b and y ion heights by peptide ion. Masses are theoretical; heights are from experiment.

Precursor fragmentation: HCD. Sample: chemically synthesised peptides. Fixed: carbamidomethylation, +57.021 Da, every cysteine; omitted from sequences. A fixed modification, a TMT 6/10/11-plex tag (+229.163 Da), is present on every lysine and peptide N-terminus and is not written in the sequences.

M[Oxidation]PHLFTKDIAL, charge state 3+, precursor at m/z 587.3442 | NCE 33
1149.708 = 10.0 (y8)
1036.624 = 35.0 (y7)
889.556 = 32.5 (y6)
814.965 = 2.5 (b10++)
788.508 = 12.5 (y5)
779.447 = 5.0 (b9++)
724.401 = 5.0 (b4)
722.905 = 10.0 (b8++)
692.414 = 5.0 (y10++)
665.391 = 5.0 (b7++)
611.317 = 42.5 (b3)
575.358 = 7.5 (y8++)
486.762 = 7.5 (b6++)
436.239 = 15.0 (b5++)
377.206 = 7.5 (b1)
362.704 = 50.0 (b4++)
306.162 = 100.0 (b3++)
203.139 = 10.0 (y2)
132.102 = 10.0 (y1)

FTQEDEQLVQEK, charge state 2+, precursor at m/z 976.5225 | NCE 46
1220.600 = 2.0 (b8)
1107.516 = 15.0 (b7)
979.457 = 23.0 (b6)
850.414 = 61.0 (b5)
845.529 = 2.0 (y5)
735.387 = 20.0 (b4)
732.445 = 7.0 (y4)
633.377 = 15.0 (y3)
606.345 = 30.0 (b3)
505.318 = 24.0 (y2)
478.286 = 49.0 (b2)
377.239 = 100.0 (b1)
376.276 = 55.0 (y1)

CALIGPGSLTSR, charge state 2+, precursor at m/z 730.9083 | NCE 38
1286.698 = 6.0 (b11)
1199.666 = 5.0 (b10)
1098.618 = 5.0 (b9)
1071.616 = 29.0 (y11)
1000.579 = 21.0 (y10)
985.534 = 13.0 (b8)
898.502 = 10.0 (b7)
887.495 = 38.0 (y9)
774.410 = 76.0 (y8)
744.428 = 39.0 (b5)
717.389 = 25.0 (y7)
687.406 = 74.0 (b4)
574.322 = 100.0 (b3)
476.283 = 4.0 (y4)
461.238 = 68.0 (b2)
390.201 = 53.0 (b1)
363.199 = 9.0 (y3)
262.151 = 6.0 (y2)
175.119 = 51.0 (y1)

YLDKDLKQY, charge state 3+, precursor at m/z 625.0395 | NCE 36
1206.714 = 2.0 (b6)
1093.629 = 13.0 (b5)
895.509 = 12.0 (y5)
782.489 = 4.0 (b7++)
780.482 = 59.0 (y4)
740.942 = 42.0 (y8++)
684.400 = 18.0 (y7++)
667.398 = 24.0 (y3)
626.887 = 100.0 (y6++)
621.345 = 83.0 (b3)
603.860 = 13.0 (b6++)
547.318 = 94.0 (b5++)
506.318 = 15.0 (b2)
489.805 = 6.0 (b4++)
393.234 = 33.0 (b1)
310.140 = 1.0 (y2)

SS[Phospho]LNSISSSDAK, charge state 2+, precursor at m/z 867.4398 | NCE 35
1287.567 = 2.0 (b10)
1250.679 = 7.0 (y10)
1137.595 = 8.0 (y9)
1023.552 = 10.0 (y8)
936.520 = 9.0 (y7)
823.436 = 33.0 (y6)
798.360 = 1.0 (b5)
736.404 = 14.0 (y5)
711.328 = 6.0 (b4)
649.372 = 10.0 (y4)
562.340 = 10.0 (y3)
484.201 = 5.0 (b2)
447.313 = 100.0 (y2)
376.276 = 28.0 (y1)
317.202 = 25.0 (b1)

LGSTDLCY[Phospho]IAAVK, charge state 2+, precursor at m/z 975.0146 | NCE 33
1573.753 = 14.0 (b12)
1474.685 = 14.0 (b11)
1403.648 = 9.0 (b10)
1332.611 = 7.0 (b9)
1246.647 = 21.0 (y8)
1219.527 = 8.0 (b8)
1133.563 = 7.0 (y7)
976.497 = 9.0 (b7)
816.466 = 13.0 (b6)
703.382 = 43.0 (b5)
617.418 = 19.0 (y4)
546.381 = 17.0 (y3)
487.308 = 15.0 (b3)
475.344 = 26.0 (y2)
400.276 = 7.0 (b2)
376.276 = 100.0 (y1)
343.254 = 36.0 (b1)